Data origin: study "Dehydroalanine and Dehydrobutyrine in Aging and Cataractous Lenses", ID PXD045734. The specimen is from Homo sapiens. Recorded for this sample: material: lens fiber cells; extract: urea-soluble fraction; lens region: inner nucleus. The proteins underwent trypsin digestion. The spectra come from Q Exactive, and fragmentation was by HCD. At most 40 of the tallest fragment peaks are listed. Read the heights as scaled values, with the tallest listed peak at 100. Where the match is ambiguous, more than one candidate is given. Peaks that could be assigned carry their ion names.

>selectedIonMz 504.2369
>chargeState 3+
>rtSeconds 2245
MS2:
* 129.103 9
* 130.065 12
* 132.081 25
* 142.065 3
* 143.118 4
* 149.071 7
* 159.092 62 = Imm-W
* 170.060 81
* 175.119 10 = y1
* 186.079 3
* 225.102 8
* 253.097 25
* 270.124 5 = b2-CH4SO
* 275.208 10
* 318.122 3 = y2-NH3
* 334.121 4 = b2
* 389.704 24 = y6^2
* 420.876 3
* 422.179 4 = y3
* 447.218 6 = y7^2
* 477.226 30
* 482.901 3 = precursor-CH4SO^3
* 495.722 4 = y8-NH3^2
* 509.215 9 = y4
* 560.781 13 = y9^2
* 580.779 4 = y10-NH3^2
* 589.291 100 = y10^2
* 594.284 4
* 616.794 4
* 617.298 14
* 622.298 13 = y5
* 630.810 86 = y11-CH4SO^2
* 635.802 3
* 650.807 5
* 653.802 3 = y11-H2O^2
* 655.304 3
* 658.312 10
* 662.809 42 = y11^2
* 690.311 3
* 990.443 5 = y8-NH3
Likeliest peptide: WM(+15.99)GLNDRLSSC(+57.02)R
ID confidence: 99%
Next best: none in contention
Modifications: oxidation on M2 and carbamidomethylation on C11 | Elemental formula: C61H99N21O20S2 | Calculated mass: 1509.6817 Da | Mass error: +4.8 ppm | Intensity explained: 60% | Protein: Gamma-crystallin S (CRYGS, P22914) | Position in protein: 73-84 | Residues whose order the peaks leave open: L4-N5, S10-C11